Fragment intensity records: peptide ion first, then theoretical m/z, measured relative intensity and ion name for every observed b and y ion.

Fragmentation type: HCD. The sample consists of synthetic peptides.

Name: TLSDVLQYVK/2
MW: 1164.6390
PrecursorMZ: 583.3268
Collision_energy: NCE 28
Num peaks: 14
147.1128 50 y1
215.1390 370 b2
246.1812 20 y2
302.1711 40 b3
409.2445 60 y3
417.1980 30 b4
516.2664 20 b5
532.8030 20 y9^2+
537.3031 60 y4
650.3872 140 y5
749.4556 80 y6
864.4825 110 y7
951.5146 999 y8
1064.5986 10 y9

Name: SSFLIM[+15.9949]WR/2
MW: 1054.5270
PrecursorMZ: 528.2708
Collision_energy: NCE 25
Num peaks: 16
175.0713 150 b2
175.1190 40 y1
311.1625 30 y4^2+
322.1397 320 b3
361.1983 130 y2
367.7045 60 y5^2+
435.2238 180 b4
441.2387 460 y6^2+
484.7548 40 y7^2+
508.2337 420 y3
548.3079 30 b5
621.3177 999 y4
695.3433 10 b6
734.4018 589 y5
881.4702 260 y6
968.5023 10 y7

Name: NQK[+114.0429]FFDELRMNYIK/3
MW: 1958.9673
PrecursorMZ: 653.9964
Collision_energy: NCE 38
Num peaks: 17
147.1128 999 y1
243.1088 230 b2
260.1969 270 y2
469.2680 150 y7^2+
485.2467 190 b3
533.7893 130 y8^2+
591.3028 170 y9^2+
664.8370 240 y10^2+
738.3712 420 y11^2+
779.3835 130 b5
824.4447 100 y6
859.4402 80 y12^2+
894.4105 120 b6
937.5288 170 y7
1066.5714 210 y8
1181.5983 270 y9
1328.6667 140 y10

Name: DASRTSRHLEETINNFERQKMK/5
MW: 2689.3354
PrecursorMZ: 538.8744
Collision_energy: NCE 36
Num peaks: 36
147.1128 410 y1
187.0713 70 b2
278.1533 230 y2
304.4862 40 b8^3+
322.8445 10 y7^3+
342.1809 20 b9^3+
345.7076 20 y5^2+
385.1951 250 b10^3+
387.6963 110 b7^2+
406.2483 30 y3
410.2289 60 y6^2+
428.2093 250 b11^3+
430.2045 20 b4
456.2257 629 b8^2+
461.8919 160 b12^3+
470.2504 40 y11^3+
483.7631 130 y7^2+
512.7678 270 b9^2+
513.2646 140 y12^3+
540.7845 270 y8^2+
577.2891 480 b10^2+
597.8060 999 y9^2+
641.8104 709 b11^2+
654.3481 250 y10^2+
690.4080 50 y5
692.3342 629 b12^2+
704.8719 100 y11^2+
748.8762 70 b13^2+
762.3721 20 b19^3+
769.3932 90 y12^2+
774.3853 50 b7
805.0704 20 b20^3+
805.8977 50 b14^2+
819.4506 30 y6
966.5189 40 y7
1080.5619 10 y8

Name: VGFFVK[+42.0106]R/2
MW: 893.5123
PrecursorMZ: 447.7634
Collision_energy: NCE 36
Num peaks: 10
157.0972 140 b2
175.1190 320 y1
296.1843 40 y4^2+
304.1656 50 b3
345.2245 210 y2
444.2929 599 y3
451.2340 40 b4
591.3613 919 y4
738.4297 320 y5
795.4512 999 y6

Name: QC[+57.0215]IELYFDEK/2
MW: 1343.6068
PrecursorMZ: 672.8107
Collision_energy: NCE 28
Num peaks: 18
147.1128 160 y1
276.1554 460 y2
289.0965 310 b2
391.1823 330 y3
402.1806 80 b3
528.7661 40 y8^2+
531.2231 50 b4
538.2507 559 y4
608.7814 30 y9^2+
644.3073 30 b5
701.3141 969 y5
807.3705 20 b6
814.3981 769 y6
943.4407 999 y7
1056.5248 699 y8
1069.4659 20 b8
1198.5085 20 b9
1216.5554 110 y9

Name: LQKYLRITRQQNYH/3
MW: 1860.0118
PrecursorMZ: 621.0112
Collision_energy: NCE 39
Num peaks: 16
156.0768 999 y1
242.1499 100 b2
319.1401 90 y2
433.1830 20 y3
533.3082 30 b4
586.8668 20 b9^2+
650.8961 20 b10^2+
664.8627 30 y10^2+
714.9254 30 b11^2+
746.3944 120 y11^2+
771.9468 160 b12^2+
810.4419 270 y12^2+
853.4785 30 b13^2+
874.4712 110 y13^2+
946.4490 20 y7
1059.5330 20 y8

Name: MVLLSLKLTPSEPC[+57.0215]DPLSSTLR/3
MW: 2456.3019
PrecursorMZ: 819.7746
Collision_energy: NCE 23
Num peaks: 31
175.1190 10 y1
231.1162 170 b2
344.2002 140 b3
387.2294 60 y7^2+
457.2843 50 b4
476.2827 30 y4
544.3163 20 b5
563.3148 40 y5
573.2846 999 y10^2+
637.8059 20 y11^2+
656.8809 40 b12^2+
676.3988 20 y6
729.8483 320 y13^2+
773.4516 240 y7
780.3721 40 y14^2+
888.4785 100 y8
898.5794 50 b8
900.9617 50 y16^2+
957.5037 50 y17^2+
999.6271 260 b9
1001.0197 140 y18^2+
1048.5092 90 y9
1057.5618 120 y19^2+
1114.1038 200 y20^2+
1145.5619 320 y10
1163.6379 20 y21^2+
1183.7119 20 b11
1312.7545 230 b12
1361.6366 10 y12
1458.6893 20 y13
1684.8649 10 b15